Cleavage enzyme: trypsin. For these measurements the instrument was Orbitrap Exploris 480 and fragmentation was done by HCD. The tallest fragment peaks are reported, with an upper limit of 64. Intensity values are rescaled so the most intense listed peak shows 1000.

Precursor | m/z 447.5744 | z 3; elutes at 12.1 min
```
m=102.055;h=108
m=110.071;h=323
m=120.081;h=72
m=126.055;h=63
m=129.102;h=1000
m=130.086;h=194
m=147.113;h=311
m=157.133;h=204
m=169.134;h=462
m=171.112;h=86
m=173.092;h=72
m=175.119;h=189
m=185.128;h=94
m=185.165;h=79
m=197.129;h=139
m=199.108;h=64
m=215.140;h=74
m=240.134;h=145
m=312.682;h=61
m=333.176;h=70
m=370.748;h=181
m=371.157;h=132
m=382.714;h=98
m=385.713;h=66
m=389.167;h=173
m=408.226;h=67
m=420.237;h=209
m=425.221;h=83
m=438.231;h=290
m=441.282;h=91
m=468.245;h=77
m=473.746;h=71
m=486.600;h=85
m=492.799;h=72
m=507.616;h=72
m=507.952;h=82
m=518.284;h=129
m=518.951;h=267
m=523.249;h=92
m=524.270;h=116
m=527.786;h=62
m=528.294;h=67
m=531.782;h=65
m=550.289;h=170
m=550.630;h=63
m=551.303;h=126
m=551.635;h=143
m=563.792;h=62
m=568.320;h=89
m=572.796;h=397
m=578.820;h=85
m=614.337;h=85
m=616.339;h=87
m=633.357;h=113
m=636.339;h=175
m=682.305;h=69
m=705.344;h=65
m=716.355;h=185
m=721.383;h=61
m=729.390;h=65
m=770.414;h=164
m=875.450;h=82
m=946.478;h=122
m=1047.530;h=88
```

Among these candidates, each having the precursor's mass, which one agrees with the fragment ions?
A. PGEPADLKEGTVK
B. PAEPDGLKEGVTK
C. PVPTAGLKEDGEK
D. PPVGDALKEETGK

(C)
Looking at matched b and y ions, we get 1 for A, 1 for B, 11 for C and 3 for D.

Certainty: very strong
Assignments: 102.055 [imm(E)], 129.102 [y1-H2O], 130.086 [y1-NH3], 147.113 [y1], 169.134 [a2], 197.129 [b2], 333.176 [y3], 438.231 [y8^2], 473.746 [y9^2], 524.270 [y10^2], 563.792 [y11-H2O^2], 572.796 [y11^2], 705.344 [y6], 875.450 [y8], 946.478 [y9], 1047.530 [y10]